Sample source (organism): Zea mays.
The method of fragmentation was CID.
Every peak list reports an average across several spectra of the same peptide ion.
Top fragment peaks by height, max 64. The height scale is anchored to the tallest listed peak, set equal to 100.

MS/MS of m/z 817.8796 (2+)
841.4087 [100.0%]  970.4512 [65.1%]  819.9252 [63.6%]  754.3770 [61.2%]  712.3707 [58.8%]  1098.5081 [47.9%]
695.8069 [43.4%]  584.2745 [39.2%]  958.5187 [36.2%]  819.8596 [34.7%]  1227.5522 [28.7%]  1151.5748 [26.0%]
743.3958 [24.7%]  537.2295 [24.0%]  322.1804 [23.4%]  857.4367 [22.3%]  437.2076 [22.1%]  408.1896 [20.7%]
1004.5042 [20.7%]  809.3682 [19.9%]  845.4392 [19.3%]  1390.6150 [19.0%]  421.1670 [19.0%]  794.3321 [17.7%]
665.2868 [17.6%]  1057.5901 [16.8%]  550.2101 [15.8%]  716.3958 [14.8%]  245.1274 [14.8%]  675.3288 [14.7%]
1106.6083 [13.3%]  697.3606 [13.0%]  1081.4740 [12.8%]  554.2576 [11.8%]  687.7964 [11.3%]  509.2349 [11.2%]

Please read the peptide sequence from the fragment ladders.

The precursor at m/z 817.8796 with charge 2+ has a neutral mass of 1633.745 Da.

Reading from the C-terminal end, the y series starts at water plus a proton (19.018):
y2 322.1804: +303.1626 = a gap that may be F + R (this step gives no order)
y3 437.2076: +115.0272 = D
y4 584.2745: +147.0669 = F
y5 697.3606: +113.0861 = L/I
y6 754.3770: +57.0164 = G
y7 841.4087: +87.0317 = S
y8 970.4512: +129.0425 = E
y9 1098.5081: +128.0569 = Q
y10 1227.5522: +129.0441 = E
y11 1390.6150: +163.0628 = Y
From the final y ion to the whole peptide (MH+): 244.14 = a gap that may be F + P, or L/I + M (this step gives no order)

b fragments, read from the N-terminus, starting with one proton (1.007):
b2 245.1274: +244.1201 = a gap that may be F + P, or L/I + M (this step gives no order)
b3 408.1896: +163.0622 = Y
b4 537.2295: +129.0399 = E
b5 665.2868: +128.0573 = Q
b6 794.3321: +129.0453 = E

Result: [gap 244.1201]YEQESGLFD[gap 303.1626], incomplete where a mass is shown. Mass does not tell L from I, so L stands for either.

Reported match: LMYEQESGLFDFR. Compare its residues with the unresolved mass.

244.1201 = LM (calculated 244.125)
303.1626 = FR (calculated 303.170)
Peptide mass: 1633.745 Da (calculated).

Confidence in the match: very strong, 99%
Fragment matches: y7 841.4087 | y8 970.4512 | y6 754.3770 | y9 1098.5081 | y11++ 695.8069 | y4 584.2745 | y10 1227.5522 | b4 537.2295 | y2 322.1804 | y3 437.2076 | b3 408.1896 | y11 1390.6150 | int(YEQ) 421.1670 | b6 794.3321 | b5 665.2868 | int(YEQE) 550.2101 | b2 245.1274 | y5 697.3606 | y9-NH3 1081.4740 | a4 509.2349